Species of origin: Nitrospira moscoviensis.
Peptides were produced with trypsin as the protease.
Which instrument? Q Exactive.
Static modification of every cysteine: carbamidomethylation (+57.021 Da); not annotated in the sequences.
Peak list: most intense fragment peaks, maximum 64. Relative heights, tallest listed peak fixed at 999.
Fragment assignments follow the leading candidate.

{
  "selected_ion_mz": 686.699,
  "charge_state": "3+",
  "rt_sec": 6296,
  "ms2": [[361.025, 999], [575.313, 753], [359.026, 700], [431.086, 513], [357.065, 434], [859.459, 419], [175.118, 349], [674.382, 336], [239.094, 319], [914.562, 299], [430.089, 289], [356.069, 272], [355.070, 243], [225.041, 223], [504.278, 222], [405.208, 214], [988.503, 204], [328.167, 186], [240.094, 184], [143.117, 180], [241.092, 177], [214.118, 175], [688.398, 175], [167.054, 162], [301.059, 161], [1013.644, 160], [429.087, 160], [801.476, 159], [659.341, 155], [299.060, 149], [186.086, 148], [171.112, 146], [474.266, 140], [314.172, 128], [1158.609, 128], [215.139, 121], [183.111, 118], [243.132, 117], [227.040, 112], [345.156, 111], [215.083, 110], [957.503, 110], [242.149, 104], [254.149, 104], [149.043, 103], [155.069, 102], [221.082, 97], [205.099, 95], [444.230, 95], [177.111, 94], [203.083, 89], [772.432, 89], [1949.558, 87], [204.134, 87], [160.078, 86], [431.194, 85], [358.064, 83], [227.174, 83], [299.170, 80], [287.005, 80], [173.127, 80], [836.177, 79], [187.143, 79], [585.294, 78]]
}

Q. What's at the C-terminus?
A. Arginine (R)

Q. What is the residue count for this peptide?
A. 19 residues in total.

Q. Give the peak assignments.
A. 575.313 (y5); 859.459 (y8); 175.118 (y1); 674.382 (y6); 504.278 (y4); 405.208 (y3); 988.503 (y9); 328.167 (b3-H2O); 659.341 (b6); 314.172 (int LAE); 1158.609 (y11); 215.083 (b2-H2O); 957.503 (b9); 205.099 (a2); 772.432 (b7); 299.170 (int LQG)

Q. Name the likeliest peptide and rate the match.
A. MTLAELLQGLEGQVAVTER (0.99)